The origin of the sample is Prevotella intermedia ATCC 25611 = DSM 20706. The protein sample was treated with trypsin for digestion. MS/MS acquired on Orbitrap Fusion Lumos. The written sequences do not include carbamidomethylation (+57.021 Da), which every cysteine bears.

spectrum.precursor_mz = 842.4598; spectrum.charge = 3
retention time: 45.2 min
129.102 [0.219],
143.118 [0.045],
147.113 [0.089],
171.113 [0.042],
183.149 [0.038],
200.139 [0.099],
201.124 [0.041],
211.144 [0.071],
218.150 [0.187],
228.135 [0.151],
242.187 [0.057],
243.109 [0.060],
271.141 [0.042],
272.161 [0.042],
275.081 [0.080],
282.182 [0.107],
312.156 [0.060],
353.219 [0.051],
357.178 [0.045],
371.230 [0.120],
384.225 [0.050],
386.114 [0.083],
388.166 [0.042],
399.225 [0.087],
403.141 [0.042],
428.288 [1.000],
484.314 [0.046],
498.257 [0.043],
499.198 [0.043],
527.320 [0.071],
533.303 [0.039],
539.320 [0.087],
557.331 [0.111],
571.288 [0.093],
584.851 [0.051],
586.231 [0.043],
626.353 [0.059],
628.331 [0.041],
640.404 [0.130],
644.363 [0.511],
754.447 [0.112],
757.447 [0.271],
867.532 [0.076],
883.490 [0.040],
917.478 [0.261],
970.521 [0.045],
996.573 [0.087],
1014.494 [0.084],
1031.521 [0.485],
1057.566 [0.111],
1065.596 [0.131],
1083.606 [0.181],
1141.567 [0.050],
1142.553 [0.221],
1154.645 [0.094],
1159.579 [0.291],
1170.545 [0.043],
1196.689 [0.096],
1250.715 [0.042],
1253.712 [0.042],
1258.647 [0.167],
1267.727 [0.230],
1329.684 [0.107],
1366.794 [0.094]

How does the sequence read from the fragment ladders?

For the precursor at m/z 842.4598 in charge state 3+, the neutral mass is 2524.358 Da.

y-ion ladder, read starting at the C-terminus, from H2O plus a proton (19.018):
y1 147.113: +128.095 = K
y2 218.150: +71.037 = A
y4 428.288: +210.138 = a gap (could be L/I + P, in either order)
y5 557.331: +129.043 = E
y6 644.363: +87.032 = S
y7 757.447: +113.084 = L/I
y8 917.478: +160.031 = C(+57.02)
y9 1031.521: +114.043 = N
y10 1159.579: +128.058 = Q
y11 1258.647: +99.068 = V
y12 1329.684: +71.037 = A
MH+ minus the last y ion: 1195.68 = an unassigned stretch

b series, N-terminal end first, starting from the mass of a proton (1.007):
b2 242.187: +241.180 = a gap (could be K + L/I, in either order)
b3 371.230: +129.043 = E
b4 484.314: +113.084 = L/I
b 640.404: +156.090 = a gap (could be R, or G + V, in either order)
b 754.447: +114.043 = N
b 867.532: +113.085 = L/I
b 996.573: +129.041 = E
b 1083.606: +87.033 = S
b 1196.689: +113.083 = L/I
b 1267.727: +71.038 = A
b 1366.794: +99.067 = V

These steps get as far as <241.180>EL<156.090>NLESLAVQNCLSE<210.138>AK, leaving the gaps open. L stands for leucine or isoleucine, which have the same mass.

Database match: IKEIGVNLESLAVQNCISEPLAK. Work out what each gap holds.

241.180 Da is IK, whose residues add up to 241.179.
156.090 Da is GV, whose residues add up to 156.090.
210.138 Da is PL, whose residues add up to 210.137.
The whole peptide comes to 2524.357 Da, against 2524.358 measured.

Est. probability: 99%
Peaks accounted for: [(147.113, "y1"), (218.150, "y2"), (428.288, "y4"), (557.331, "y5"), (644.363, "y6"), (757.447, "y7"), (917.478, "y8"), (1031.521, "y9"), (1159.579, "y10"), (1258.647, "y11"), (1329.684, "y12"), (242.187, "b2"), (371.230, "b3"), (484.314, "b4"), (640.404, "b6"), (754.447, "b7"), (867.532, "b8"), (996.573, "b9"), (1083.606, "b10"), (1196.689, "b11"), (1267.727, "b12"), (1366.794, "b13"), (129.102, "y1-H2O"), (200.139, "y2-H2O"), (201.124, "y2-NH3"), (539.320, "y5-H2O"), (626.353, "y6-H2O"), (1014.494, "y9-NH3"), (1141.567, "y10-H2O"), (1142.553, "y10-NH3"), (571.288, "y10-H2O(2+)"), (353.219, "b3-H2O"), (1065.596, "b10-H2O"), (533.303, "b10-H2O(2+)"), (143.118, "internal IG-CO"), (171.113, "internal IG"), (183.149, "internal PL-CO"), (211.144, "internal PL"), (228.135, "internal NL"), (243.109, "internal QN"), (271.141, "internal GVN"), (272.161, "internal SLA"), (275.081, "internal NC"), (282.182, "internal PLA"), (357.178, "internal NLE"), (384.225, "internal IGVN"), (388.166, "internal NCI"), (399.225, "internal EIGV"), (403.141, "internal QNC")]